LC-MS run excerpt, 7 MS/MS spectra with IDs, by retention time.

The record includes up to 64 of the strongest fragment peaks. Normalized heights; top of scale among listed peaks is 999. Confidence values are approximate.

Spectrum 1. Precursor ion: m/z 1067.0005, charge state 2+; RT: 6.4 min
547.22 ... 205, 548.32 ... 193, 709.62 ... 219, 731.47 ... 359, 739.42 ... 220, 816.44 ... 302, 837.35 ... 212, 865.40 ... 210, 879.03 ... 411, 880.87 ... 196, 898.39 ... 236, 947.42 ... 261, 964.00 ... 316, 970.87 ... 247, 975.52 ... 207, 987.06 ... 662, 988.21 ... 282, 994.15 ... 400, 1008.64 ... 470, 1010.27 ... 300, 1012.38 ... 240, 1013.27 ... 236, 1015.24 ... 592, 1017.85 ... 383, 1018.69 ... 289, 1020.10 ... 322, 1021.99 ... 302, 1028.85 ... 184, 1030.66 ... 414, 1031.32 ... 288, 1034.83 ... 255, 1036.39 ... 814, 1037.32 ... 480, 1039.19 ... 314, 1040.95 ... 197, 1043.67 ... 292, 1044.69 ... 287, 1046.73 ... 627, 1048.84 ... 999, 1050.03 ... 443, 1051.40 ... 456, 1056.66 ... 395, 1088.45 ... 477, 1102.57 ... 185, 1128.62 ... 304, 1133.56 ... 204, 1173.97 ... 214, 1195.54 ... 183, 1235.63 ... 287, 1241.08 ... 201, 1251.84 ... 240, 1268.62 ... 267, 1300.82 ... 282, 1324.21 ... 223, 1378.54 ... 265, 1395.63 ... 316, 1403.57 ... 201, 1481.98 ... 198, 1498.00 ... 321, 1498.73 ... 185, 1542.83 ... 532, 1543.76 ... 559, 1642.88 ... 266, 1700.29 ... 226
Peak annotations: y5+ = 547.22 | y7+ = 731.47 | y10+ = 1088.45 | y11+ = 1235.63 | y12+ = 1395.63 | y13+ = 1542.83 | b7+ = 898.39 | y12-NH3+ = 1378.54 | b12-NH3+ = 1498.73 | y13+ isotope = 1543.76
Sequences that fit:
1. EFTNVFC[Carbamidomethyl]FNDQIALGAMR [90%]

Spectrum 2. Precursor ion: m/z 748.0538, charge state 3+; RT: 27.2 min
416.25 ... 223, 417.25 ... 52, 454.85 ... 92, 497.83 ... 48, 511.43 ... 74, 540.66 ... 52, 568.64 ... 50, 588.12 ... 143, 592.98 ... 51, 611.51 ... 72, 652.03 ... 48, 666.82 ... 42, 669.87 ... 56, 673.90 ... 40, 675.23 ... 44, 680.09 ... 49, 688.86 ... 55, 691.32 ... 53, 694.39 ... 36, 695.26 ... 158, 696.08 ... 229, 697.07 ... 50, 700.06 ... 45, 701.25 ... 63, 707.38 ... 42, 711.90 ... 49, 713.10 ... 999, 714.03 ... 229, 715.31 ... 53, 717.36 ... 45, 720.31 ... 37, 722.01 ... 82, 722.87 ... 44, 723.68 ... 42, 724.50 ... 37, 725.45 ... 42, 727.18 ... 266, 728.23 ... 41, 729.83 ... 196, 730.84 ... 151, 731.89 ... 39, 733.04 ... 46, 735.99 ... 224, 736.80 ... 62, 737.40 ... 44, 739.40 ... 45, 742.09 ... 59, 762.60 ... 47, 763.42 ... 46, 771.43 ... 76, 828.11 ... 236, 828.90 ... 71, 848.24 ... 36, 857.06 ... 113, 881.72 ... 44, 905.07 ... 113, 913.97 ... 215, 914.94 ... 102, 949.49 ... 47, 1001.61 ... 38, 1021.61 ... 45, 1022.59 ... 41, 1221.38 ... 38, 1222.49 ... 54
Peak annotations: y4+ = 416.25 | y6+ = 588.12 | y7+ = 701.25 | y9+ = 949.49 | y13+ = 1221.38 | b8++ = 454.85 | b9+ = 1021.61 | b15++ = 771.43 | b16++ = 828.11 | b18++ = 913.97 | b6-NH3+ = 707.38 | b18-H2O++ = 905.07 | y4+ isotope = 417.25
Sequences that fit:
1. YGHRPIALIGGGTTM[Oxidation]IGDPSGR [90%]

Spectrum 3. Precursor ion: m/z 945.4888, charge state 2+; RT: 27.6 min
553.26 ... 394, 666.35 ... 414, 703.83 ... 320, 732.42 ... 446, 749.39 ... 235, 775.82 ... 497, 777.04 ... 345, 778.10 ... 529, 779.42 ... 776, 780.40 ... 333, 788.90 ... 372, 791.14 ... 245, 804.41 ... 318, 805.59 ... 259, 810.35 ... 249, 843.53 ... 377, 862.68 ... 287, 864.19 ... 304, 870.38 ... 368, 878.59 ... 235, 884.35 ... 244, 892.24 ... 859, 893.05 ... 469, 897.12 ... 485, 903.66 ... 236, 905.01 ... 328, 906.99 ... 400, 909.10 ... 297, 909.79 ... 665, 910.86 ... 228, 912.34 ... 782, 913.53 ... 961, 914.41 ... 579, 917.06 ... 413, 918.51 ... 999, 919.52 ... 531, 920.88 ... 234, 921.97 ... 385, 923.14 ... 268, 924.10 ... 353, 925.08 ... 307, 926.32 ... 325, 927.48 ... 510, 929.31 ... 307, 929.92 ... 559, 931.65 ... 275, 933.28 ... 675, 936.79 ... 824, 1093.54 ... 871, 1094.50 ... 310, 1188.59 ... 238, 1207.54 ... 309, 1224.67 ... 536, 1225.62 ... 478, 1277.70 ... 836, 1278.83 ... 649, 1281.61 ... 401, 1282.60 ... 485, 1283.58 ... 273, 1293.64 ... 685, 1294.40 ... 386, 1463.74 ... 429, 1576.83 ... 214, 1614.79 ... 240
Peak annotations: y6+ = 749.39 | y7+ = 878.59 | y9+ = 1093.54 | y11+ = 1293.64 | y12++ = 703.83 | y13+ = 1463.74 | y14+ = 1576.83 | y14++ = 788.90 | b9+ = 884.35 | b15+ = 1614.79 | y10-H2O+ = 1188.59 | b7-H2O+ = 666.35 | parent-H2O++ = 936.79 | y9+ isotope = 1094.50
Sequences that fit:
1. LAEIGLSLSQEDEKTKE [99%]

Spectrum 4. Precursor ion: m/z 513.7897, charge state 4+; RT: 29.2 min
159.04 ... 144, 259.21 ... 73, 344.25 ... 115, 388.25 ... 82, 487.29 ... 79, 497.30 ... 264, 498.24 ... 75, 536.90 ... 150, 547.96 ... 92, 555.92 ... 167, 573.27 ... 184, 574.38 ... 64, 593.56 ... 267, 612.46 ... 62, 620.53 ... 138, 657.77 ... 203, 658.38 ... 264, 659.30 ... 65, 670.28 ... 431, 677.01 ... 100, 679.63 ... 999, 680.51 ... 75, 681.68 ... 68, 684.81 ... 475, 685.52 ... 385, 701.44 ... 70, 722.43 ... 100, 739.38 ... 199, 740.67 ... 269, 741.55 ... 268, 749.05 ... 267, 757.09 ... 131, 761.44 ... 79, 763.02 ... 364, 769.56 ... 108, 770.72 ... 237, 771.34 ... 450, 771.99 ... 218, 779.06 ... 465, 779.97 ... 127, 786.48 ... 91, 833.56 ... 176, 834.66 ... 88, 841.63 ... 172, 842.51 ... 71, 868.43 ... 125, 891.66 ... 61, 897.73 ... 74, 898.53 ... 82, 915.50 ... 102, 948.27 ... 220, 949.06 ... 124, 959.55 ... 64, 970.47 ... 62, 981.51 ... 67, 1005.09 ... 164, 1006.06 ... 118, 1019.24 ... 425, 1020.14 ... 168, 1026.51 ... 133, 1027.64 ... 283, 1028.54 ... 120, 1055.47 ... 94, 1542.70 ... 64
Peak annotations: y9++ = 555.92 | y10++ = 620.53 | y11++ = 684.81 | y12++ = 749.05 | y14++ = 841.63 | y16++ = 970.47 | b9+ = 1055.47 | b13++ = 770.72 | b13-H2O++ = 761.44
Sequences that fit:
1. LKEQGKEELLEEIQPLR [90%]

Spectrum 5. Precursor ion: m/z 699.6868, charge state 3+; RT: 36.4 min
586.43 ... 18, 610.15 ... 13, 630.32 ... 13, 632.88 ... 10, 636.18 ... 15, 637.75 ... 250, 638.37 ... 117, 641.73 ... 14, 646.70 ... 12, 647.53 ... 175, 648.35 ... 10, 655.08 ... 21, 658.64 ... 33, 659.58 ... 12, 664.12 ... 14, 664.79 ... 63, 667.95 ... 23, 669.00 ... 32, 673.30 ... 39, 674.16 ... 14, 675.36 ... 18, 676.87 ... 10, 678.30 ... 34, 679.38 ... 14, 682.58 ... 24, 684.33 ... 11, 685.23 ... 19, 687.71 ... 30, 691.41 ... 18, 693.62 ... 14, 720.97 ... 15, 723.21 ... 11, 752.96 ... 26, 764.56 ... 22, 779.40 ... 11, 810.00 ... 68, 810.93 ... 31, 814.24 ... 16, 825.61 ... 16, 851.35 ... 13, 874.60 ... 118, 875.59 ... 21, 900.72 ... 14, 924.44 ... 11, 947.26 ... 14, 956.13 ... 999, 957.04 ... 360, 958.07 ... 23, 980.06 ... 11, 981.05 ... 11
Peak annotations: y11++ = 667.95 | y13++ = 752.96 | y14++ = 810.00 | y15++ = 874.60 | y16++ = 956.13 | y16+++ = 637.75
Sequences that fit:
1. SVYENVAYAMEIIGRPER [90%]

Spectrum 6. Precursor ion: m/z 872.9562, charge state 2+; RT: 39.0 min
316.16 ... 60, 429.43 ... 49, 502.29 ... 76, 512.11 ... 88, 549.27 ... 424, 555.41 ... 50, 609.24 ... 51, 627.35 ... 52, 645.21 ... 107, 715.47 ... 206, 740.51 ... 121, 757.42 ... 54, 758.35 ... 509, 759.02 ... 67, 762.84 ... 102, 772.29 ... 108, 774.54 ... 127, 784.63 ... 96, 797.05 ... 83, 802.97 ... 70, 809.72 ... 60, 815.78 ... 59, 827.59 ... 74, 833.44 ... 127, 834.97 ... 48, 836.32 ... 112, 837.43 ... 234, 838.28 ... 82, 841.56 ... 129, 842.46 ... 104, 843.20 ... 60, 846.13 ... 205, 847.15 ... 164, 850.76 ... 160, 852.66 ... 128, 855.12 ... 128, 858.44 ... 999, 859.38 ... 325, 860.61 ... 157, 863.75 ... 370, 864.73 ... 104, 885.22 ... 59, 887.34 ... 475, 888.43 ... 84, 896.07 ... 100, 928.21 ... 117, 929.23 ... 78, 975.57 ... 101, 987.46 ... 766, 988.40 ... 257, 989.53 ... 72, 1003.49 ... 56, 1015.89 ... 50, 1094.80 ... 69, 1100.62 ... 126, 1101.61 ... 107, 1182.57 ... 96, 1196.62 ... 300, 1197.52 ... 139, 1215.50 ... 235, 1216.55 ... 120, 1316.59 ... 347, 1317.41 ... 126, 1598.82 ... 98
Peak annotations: y4+ = 549.27 | y7+ = 858.44 | y8+ = 987.46 | y9+ = 1100.62 | y10+ = 1215.50 | y11+ = 1316.59 | y12++ = 715.47 | b3+ = 316.16 | b6+ = 645.21 | b7+ = 758.35 | b8+ = 887.34 | b11+ = 1196.62 | b14+ = 1598.82 | y13-H2O++ = 762.84 | b5-H2O+ = 512.11 | b6-H2O+ = 627.35 | a5+ = 502.29 | parent-H2O++ = 863.75 | y7+ isotope = 859.38 | b8+ isotope = 888.43 | y8+ isotope = 988.40 | y9+ isotope = 1101.61 | b11+ isotope = 1197.52 | y10+ isotope = 1216.55 | y11+ isotope = 1317.41
Sequences that fit:
1. SDILTDIEPLVC[Carbamidomethyl]EIK [99%]

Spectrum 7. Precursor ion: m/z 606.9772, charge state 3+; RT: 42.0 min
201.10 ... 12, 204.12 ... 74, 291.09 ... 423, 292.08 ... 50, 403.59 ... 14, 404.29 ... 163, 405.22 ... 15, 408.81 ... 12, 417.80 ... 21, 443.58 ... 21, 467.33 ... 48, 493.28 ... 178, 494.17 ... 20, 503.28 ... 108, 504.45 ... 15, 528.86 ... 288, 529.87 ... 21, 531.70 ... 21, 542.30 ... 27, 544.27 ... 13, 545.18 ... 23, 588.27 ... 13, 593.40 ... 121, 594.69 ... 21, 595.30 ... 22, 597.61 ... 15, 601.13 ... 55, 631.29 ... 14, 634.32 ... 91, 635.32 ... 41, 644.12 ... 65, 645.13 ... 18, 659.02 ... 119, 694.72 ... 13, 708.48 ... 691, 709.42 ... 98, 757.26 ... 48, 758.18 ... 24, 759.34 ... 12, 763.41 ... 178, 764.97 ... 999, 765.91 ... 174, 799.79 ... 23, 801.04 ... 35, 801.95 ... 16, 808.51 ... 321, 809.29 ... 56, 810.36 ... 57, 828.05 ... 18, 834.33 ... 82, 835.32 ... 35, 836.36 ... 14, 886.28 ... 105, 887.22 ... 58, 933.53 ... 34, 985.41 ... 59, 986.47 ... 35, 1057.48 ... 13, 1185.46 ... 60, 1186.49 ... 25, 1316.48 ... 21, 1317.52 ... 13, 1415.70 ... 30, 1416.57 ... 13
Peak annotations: y2+ = 204.12 | y3+ = 291.09 | y4+ = 404.29 | y5+ = 503.28 | y6+ = 634.32 | y7+ = 763.41 | y8+ = 834.33 | y8++ = 417.80 | y9+ = 933.53 | y9++ = 467.33 | y10++ = 531.70 | y15++ = 810.36 | b2+ = 201.10 | b5+ = 545.18 | b6+ = 644.12 | b7+ = 757.26 | b8+ = 886.28 | b8++ = 443.58 | b9+ = 985.41 | b9++ = 493.28 | b10++ = 528.86 | b11+ = 1185.46 | b11++ = 593.40 | b12+ = 1316.48 | b12++ = 659.02 | b13+ = 1415.70 | b13++ = 708.48 | b14++ = 764.97 | b15++ = 808.51 | parent-H2O+++ = 601.13 | y4+ isotope = 405.22 | y5+ isotope = 504.45 | y6+ isotope = 635.32 | b6+ isotope = 645.13 | b7+ isotope = 758.18 | y8+ isotope = 835.32 | b8+ isotope = 887.22 | b9+ isotope = 986.47 | b11+ isotope = 1186.49 | b12+ isotope = 1317.52 | b13+ isotope = 1416.57
Sequences that fit:
1. VTNDDVIEVAEMVLSGK [99%]

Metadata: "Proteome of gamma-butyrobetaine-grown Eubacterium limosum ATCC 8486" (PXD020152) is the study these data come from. The sample is from Eubacterium limosum. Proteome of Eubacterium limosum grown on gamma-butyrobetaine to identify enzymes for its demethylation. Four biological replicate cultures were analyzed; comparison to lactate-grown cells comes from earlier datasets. Conditions of this sample: strain: ATCC 8486; genome: CP019962.1; material: cells; treatment: gamma-butyrobetaine as growth substrate; dose: 50 mM; medium: defined anaerobic low salt medium. Enzyme: trypsin. Data were collected on Orbitrap Fusion. The fragment scans are low resolution (about ±0.5 m/z).